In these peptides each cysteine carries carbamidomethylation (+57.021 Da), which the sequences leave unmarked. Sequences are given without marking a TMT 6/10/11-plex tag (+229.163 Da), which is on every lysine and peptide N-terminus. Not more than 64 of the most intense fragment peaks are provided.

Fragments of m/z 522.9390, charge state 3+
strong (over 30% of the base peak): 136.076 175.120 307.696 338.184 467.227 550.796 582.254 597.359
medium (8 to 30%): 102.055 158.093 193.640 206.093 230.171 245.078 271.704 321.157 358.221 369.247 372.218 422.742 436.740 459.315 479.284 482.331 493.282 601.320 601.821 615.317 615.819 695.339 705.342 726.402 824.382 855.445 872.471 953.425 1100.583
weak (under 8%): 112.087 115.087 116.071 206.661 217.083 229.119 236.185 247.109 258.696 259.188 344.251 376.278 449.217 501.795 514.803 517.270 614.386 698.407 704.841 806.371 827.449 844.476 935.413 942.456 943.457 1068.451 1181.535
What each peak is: 102.055 immonium E; 112.087 immonium R-NH3; 136.076 immonium Y; 158.093 y1-NH3+; 175.120 y1+; 193.640 b1++; 217.083 int(DE-CO); 229.119 int(LD); 230.171 intact tag; 245.078 int(DE); 307.696 b3++; 321.157 y2-NH3+; 338.184 y2+; 372.218 b4++; 436.740 b5++; 449.217 y3-H2O+; 467.227 y3+; 482.331 b2-NH3+; 493.282 b6++; 550.796 b7++; 582.254 y4+; 597.359 b3-NH3+; 614.386 b3+; 615.317 b8++; 615.819 b8++ 13C; 695.339 y5+; 726.402 b4-NH3+; 806.371 y6-H2O+; 824.382 y6+; 844.476 a5+; 855.445 b5-NH3+; 872.471 b5+; 935.413 y7-H2O+; 953.425 y7+; 1068.451 y8+; 1100.583 b7+; 1181.535 y9+
Top candidate: RLDEELDEYR
How sure: confident
Modified residues: only the fixed ones
Elemental formula: C64[13C]4H108N17[15N]O24
Calculated mass: 1565.7888 Da
Matched intensity: 80%
Backbone bonds with an ion: 9 of 9
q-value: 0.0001
Protein: Uncharacterized protein (Dhaf_2661, B8FW75)
Residues the ladder does not order: none

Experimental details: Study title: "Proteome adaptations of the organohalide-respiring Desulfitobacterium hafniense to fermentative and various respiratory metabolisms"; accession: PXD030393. Origin (species): Desulfitobacterium hafniense DCB-2. Sample details: strain: DCB-2; material: cells; extract: OFF-Gel peptide fraction; fraction: 01. Digestion: trypsin. Run on Orbitrap Fusion Lumos, fragmented with HCD.